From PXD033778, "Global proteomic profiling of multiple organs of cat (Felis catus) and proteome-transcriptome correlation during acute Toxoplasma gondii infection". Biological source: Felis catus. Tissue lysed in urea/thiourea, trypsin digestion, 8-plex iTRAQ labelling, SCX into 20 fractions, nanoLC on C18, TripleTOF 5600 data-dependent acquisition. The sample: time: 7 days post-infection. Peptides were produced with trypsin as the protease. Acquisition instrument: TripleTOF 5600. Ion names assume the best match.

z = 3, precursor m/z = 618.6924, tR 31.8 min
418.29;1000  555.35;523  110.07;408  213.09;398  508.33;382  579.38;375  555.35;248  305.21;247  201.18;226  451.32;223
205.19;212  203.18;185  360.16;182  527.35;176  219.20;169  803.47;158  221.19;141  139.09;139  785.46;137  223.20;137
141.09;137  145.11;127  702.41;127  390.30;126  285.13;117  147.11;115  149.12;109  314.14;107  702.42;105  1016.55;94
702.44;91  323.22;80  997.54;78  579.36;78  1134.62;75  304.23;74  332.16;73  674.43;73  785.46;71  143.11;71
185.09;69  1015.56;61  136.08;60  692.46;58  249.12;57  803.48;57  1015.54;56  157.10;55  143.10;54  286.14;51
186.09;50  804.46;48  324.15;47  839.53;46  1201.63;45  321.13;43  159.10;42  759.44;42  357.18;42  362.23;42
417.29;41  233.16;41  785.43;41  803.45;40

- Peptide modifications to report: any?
  Yes. Present: an iTRAQ 8-plex tag on the N-terminus and an iTRAQ 8-plex tag on K11.

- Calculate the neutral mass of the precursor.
  1853.055 Da, the result of (m/z minus 1.00728) times 3.

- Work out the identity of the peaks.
  451.32 y(1); 508.33 y(2); 579.38 y(3); 692.46 y(4); 839.53 y(5); 418.29 b(1); 555.35 b(2); 702.42 b(3); 803.47 b(4); 1015.56 b(6); 785.46 b(4)-H2O; 997.54 b(6)-H2O; 390.30 a(1); 527.35 a(2); 674.43 a(3); 249.12 int. FT; 285.13 int. HF; 314.14 int. TPD; 110.07 immonium H; 305.21 whole tag

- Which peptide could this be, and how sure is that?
  1. (itraq8)-IHFTPDFLAGK(itraq8) (firm, 99%)